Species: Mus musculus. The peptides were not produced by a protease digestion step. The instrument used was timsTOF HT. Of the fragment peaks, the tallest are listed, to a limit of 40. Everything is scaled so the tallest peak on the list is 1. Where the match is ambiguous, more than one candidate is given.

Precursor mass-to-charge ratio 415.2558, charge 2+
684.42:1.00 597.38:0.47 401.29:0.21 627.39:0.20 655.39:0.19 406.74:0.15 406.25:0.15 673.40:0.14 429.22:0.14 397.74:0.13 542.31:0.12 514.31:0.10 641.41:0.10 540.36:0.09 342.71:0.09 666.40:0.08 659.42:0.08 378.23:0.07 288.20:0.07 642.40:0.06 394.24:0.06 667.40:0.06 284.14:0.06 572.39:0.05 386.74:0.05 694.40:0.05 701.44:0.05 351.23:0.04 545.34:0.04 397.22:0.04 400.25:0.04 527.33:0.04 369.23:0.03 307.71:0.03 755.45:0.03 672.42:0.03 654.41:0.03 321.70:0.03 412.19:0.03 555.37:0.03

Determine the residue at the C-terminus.
The residue is arginine (R).

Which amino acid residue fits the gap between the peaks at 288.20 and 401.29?
Between the peaks lies a gap of 113.09, matching leucine or isoleucine (L/I), for which the residue mass is 113.08.

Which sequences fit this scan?
GASGRLLR - 90%

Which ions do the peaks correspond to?
- y2, 288.20
- y3, 401.29
- y5 2+, 307.71
- y6, 701.44
- y6 2+, 351.23
- y7 2+, 386.74
- b5, 429.22
- b6, 542.31
- b7, 655.39
- y4-NH3, 540.36
- y5-NH3, 597.38
- y6-NH3, 684.42
- y6-NH3 2+, 342.71
- y7-NH3, 755.45
- y7-NH3 2+, 378.23
- b5-NH3, 412.19
- a6, 514.31
- a7, 627.39
- p-H2O 2+, 406.25
- p-NH3 2+, 406.74